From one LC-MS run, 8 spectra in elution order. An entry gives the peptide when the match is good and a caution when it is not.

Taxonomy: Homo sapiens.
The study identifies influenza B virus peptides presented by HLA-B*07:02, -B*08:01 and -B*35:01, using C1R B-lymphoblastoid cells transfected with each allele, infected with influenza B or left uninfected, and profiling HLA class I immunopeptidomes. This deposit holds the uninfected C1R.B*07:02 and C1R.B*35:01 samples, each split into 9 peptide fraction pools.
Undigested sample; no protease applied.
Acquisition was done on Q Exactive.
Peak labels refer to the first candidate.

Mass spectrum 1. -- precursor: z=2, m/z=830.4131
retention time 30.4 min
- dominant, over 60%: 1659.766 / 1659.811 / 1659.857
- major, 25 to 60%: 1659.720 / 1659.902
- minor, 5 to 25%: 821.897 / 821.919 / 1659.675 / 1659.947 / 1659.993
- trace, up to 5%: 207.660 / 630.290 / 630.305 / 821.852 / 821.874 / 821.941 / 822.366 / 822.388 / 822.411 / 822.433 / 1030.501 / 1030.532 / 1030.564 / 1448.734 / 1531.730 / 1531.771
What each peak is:
mz,ion
1030.532,y9
1448.734,y12 +RFD
630.305,b5
821.897,precursor-NH3++
1659.811,precursor
Putative IDs:
1. NPRFDENAVVRNTQ | low

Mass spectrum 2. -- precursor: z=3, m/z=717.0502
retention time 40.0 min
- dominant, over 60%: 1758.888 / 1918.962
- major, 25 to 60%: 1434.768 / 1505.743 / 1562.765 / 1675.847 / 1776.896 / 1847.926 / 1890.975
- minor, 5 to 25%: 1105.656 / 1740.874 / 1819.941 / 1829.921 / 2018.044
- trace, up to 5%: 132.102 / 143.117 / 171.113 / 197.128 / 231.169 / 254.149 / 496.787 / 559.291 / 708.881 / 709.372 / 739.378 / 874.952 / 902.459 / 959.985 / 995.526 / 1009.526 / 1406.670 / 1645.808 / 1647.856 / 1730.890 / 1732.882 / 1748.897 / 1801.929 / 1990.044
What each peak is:
mz,ion
132.102,y1 +L
231.169,y2 +V
1406.670,b14
1505.743,b15 +V
1562.765,b16 +G
1675.847,b17 +L
1776.896,b18 +T
1847.926,b19 +A
1918.962,b20 +A
959.985,b20++
2018.044,b21 +V
1009.526,b21++
1758.888,b18-H2O
1829.921,b19-H2O
1647.856,a17
1748.897,a18
1819.941,a19
1890.975,a20
1990.044,a21
143.117,GL-CO internal
171.113,GL internal
Putative IDs:
1. APRSQYTTGRGSSGVGLTAAVL | fairly high
Chemical formula: C91H153N29O31
Theoretical neutral mass: 2148.1287 Da
Intensity explained: 81%
Cleavages seen: 8 of 21
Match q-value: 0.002
Source protein: DNA replication licensing factor MCM7 (MCM7, P33993)

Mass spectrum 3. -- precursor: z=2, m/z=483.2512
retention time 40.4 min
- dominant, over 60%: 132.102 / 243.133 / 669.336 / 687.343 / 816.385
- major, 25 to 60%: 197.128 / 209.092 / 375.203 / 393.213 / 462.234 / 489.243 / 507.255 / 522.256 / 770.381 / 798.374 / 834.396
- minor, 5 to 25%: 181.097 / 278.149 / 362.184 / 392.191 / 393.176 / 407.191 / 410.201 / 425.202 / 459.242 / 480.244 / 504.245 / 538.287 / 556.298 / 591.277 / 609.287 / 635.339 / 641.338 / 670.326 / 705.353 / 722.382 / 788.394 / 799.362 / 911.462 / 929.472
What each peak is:
mz,ion
132.102,y1 +L
459.242,y4 +PTE
556.298,y5 +P
410.201,b4
507.255,b5 +P
705.353,b7 +PT
834.396,b8 +E
243.133,y2-H2O
538.287,y5-H2O
635.339,y6-H2O
209.092,b2-NH3
392.191,b4-H2O
393.176,b4-NH3
489.243,b5-H2O
687.343,b7-H2O
816.385,b8-H2O
393.213,PPPT internal
425.202,PPTE internal
522.256,PPPTE internal
Putative IDs:
1. QPSPPPTEL | high
Chemical formula: C43H68N10O15
Theoretical neutral mass: 964.4866 Da
Intensity explained: 60%
Cleavages seen: 4 of 8
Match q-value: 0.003
Source protein: G-protein coupled receptor 157 (GPR157, Q5UAW9)

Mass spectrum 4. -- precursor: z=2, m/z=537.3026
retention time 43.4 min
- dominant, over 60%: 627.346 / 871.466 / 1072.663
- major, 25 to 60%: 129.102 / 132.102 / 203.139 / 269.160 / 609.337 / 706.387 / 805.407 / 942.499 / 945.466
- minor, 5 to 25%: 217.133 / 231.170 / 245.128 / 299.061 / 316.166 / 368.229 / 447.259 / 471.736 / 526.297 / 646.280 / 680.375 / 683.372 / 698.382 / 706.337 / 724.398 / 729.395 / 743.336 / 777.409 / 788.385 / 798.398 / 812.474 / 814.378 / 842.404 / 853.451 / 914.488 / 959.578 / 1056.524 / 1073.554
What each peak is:
mz,ion
132.102,y1 +L
203.139,y2 +A
447.259,y4 +PF
777.409,y8
368.229,b4
526.297,b6 +SA
627.346,b7 +T
724.398,b8 +P
871.466,b9 +F
942.499,b10 +A
609.337,b7-H2O
853.451,b9-H2O
217.133,PF-CO internal
245.128,PF internal
316.166,PFA internal
Putative IDs:
1. KPAASATPFAL | high
Chemical formula: C50H80N12O14
Theoretical neutral mass: 1072.5917 Da
Intensity explained: 49%
Cleavages seen: 7 of 10
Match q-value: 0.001
Source protein: Nucleoporin p58/p45 (NUP58, Q9BVL2)

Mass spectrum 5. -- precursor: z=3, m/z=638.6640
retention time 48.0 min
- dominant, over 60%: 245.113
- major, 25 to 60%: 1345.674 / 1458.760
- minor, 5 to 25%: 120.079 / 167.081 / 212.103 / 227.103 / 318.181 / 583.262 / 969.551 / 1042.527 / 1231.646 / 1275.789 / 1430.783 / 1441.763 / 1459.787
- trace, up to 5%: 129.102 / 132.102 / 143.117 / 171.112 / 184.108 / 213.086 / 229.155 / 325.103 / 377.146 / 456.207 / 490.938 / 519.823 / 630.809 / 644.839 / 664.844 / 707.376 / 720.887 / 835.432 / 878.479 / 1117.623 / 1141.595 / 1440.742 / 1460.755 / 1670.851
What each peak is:
mz,ion
245.113,y2 +PE
456.207,y4 +PN
171.112,b2 +VA
318.181,b3 +F
969.551,b9
1231.646,b11 +FD
1345.674,b12 +N
1458.760,b13 +L
835.432,b15++ +PN
227.103,y2-H2O
720.887,b13-H2O++
143.117,a2
1430.783,a13
184.108,PN-CO internal
212.103,PN internal
377.146,FDN internal
120.079,immonium F
Putative IDs:
1. VAFVKHSTVFDNLPNPE | fairly high
Chemical formula: C88H132N22O26
Theoretical neutral mass: 1912.9683 Da
Intensity explained: 73%
Cleavages seen: 7 of 16
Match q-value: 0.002
Source protein: Serotransferrin (TF, Q29443)

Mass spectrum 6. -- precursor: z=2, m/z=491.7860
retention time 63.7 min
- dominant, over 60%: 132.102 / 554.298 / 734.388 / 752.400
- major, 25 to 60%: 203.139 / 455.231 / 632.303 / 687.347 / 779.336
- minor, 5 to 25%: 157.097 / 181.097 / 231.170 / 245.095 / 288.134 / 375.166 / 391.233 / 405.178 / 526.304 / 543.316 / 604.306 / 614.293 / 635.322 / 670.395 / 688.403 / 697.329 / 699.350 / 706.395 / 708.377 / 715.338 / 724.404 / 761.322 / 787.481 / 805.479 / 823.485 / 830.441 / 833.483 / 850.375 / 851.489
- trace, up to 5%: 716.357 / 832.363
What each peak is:
mz,ion
132.102,y1 +L
231.170,y2 +V
554.298,b5
752.400,b7 +PT
688.403,b7-CH4SO
734.388,b7-H2O
526.304,a5
724.404,a7
455.231,PM[Oxidation]PL internal
Putative IDs:
1. VPM[Oxidation]PLPTVL | fairly high
Chemical formula: C46H79N9O12S
Theoretical neutral mass: 981.5569 Da
Intensity explained: 47%
Cleavages seen: 3 of 8
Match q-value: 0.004
Source protein: DmX-like protein 2 (DMXL2, Q8TDJ6)

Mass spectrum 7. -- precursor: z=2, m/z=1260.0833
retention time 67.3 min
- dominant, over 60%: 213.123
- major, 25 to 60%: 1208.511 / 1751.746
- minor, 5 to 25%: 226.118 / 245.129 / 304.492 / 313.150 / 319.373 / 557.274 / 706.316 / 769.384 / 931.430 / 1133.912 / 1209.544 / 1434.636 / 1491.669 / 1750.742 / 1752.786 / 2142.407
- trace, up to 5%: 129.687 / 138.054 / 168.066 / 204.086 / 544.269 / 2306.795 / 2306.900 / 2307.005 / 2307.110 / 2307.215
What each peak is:
mz,ion
213.123,y2 +PP
544.269,y5 +SPF
769.384,y7 +PQ
706.316,b6
931.430,b8 +PQ
1208.511,b11 +GGY
2307.005,b21
313.150,PQS internal
Putative IDs:
1. YPQGPYPQGGYPQGPYPQSPFPP | low

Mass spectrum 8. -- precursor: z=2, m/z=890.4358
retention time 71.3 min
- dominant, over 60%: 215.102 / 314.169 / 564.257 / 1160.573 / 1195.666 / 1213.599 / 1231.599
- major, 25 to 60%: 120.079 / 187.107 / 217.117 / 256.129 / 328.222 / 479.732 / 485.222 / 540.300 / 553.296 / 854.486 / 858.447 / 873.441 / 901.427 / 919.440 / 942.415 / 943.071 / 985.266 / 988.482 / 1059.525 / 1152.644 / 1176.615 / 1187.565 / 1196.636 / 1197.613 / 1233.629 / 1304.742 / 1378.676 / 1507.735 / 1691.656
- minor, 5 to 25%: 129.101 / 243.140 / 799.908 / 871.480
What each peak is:
mz,ion
217.117,y2 +TP
215.102,b2 +DV
314.169,b3 +V
988.482,b8
1059.525,b9 +A
1160.573,b10 +T
1231.599,b11 +A
1378.676,b12 +F
256.129,y3-H2O
1187.565,y11-H2O
1213.599,b11-H2O
187.107,a2
120.079,immonium F
Putative IDs:
1. DVVFNYLHATAFQGTP | high
Chemical formula: C83H118N20O24
Theoretical neutral mass: 1778.8628 Da
Intensity explained: 44%
Cleavages seen: 8 of 15
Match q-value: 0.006
Source protein: Cytochrome b-c1 complex subunit 1, mitochondrial (UQCRC1, P31930)